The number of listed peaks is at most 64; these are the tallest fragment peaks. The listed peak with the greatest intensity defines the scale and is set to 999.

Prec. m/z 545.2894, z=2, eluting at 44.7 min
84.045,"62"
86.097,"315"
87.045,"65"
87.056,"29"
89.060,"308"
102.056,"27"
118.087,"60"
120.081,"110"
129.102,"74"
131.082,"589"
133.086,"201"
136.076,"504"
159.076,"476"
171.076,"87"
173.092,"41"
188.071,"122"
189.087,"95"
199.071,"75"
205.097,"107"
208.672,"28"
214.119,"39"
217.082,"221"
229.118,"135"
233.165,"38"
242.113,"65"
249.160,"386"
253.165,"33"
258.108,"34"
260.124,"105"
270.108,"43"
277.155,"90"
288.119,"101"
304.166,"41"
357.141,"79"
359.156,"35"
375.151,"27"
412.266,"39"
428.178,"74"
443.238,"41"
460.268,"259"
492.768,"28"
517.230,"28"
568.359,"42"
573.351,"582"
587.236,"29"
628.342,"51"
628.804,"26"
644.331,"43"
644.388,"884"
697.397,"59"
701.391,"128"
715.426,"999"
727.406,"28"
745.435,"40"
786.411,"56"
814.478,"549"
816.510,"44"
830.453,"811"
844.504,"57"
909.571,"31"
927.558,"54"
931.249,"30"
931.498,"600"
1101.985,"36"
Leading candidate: SATDAAIRVW 99%
Modified residues: none
Molecular formula: C48H76N14O15
Mass error: +2.6 ppm
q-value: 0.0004
Measured neutral mass: 1088.564 Da
Peak annotations:
715.426  y6
644.388  y5
830.453  y7
931.498  y8
131.082  a2
573.351  y4
159.076  b2
86.097  imm(L/I)
460.268  y3
217.082  int(TD)
205.097  y1
260.124  b3
288.119  int(ATD)
189.087  int(TD-CO)
357.141  b4-H2O
199.071  int(TD-H2O)
428.178  b5-H2O
242.113  b3-H2O
786.411  b8
270.108  int(ATD-H2O)
173.092  int(AT)
304.166  y2
412.266  int(AAIR)
359.156  int(ATDA)
258.108  int(DAA)
517.230  b6
492.768  y9-H2O++
375.151  b4

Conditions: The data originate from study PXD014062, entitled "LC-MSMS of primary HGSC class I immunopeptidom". Organism(s): Homo sapiens. Conditions of this sample: material: ovarian tumor tissue; clinical group: high-grade serous ovarian carcinoma; extract: MHC class I immunoprecipitated peptides (W6/32). Proteolytic digestion was not part of the sample preparation. Recorded on Q Exactive HF.